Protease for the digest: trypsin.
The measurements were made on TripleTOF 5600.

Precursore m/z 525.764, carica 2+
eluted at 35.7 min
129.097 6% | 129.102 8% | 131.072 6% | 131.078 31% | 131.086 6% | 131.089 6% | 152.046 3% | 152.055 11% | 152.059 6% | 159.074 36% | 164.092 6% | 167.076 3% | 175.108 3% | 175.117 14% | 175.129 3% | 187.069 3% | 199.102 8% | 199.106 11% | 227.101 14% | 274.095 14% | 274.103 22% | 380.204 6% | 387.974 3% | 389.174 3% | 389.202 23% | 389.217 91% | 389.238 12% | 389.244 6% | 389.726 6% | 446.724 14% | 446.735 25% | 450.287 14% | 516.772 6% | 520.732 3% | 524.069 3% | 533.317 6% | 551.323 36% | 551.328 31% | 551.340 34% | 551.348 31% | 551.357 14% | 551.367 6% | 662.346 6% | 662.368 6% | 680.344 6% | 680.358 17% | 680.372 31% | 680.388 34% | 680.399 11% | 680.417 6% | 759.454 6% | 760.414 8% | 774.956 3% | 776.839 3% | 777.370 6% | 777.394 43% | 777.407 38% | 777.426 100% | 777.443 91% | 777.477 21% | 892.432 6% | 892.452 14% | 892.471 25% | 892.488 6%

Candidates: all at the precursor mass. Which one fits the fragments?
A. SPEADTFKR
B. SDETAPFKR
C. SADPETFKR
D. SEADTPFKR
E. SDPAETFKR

C
Looking at matched b and y ions, we get 3 for A, 2 for B, 10 for C, 2 for D and 4 for E.

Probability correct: 99%
Fragment assignments:
175.117  y1+ +R
450.287  y3+ +FK
551.328  y4+ +T
680.372  y5+ +E
777.426  y6+ +P
389.217  y6++
892.452  y7+ +D
446.735  y7++
159.074  b2+ +SA
274.103  b3+ +D
533.317  y4-H2O+
662.368  y5-H2O+
380.204  y6-H2O++